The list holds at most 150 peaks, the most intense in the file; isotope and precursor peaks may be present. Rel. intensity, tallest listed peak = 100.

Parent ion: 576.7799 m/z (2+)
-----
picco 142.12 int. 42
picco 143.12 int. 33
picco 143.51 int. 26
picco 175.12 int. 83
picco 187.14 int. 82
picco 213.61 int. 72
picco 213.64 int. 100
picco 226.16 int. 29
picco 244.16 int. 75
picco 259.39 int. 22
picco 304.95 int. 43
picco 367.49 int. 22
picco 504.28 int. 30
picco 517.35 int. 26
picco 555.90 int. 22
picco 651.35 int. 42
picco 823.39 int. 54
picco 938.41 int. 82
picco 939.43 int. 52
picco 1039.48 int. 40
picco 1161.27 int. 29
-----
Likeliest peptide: LTDGDFTLDR (99%)
PTMs: none; Molecular formula: C49H77N13O19; Calculated mass: 1151.5459 Da; Precursor error: -0.5 ppm; Intensity explained: 41%; Bonds covered: 6 of 9; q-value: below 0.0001; Observed mass: 1151.545 Da
Assignments: [(175.12, "y1"), (187.14, "a2"), (938.41, "y8"), (823.39, "y7"), (651.35, "y5"), (1039.48, "y9"), (504.28, "y4")]

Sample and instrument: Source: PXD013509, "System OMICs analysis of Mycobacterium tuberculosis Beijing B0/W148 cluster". The specimen is from Mycobacterium tuberculosis. Cells grown statically in Middlebrook 7H9 with OADC, bead-beating lysis, SDS/DTT, 1D SDS-PAGE, in-gel trypsin digestion (fractionated or total load), C18 cleanup; nano-LC C18 with Q Exactive HF, data-dependent top-25 HCD. Recorded for this sample: material: cells; medium: Middlebrook 7H9 with OADC; extract: whole-cell lysate, in-gel trypsin digest. Enzymatic digestion was performed using trypsin.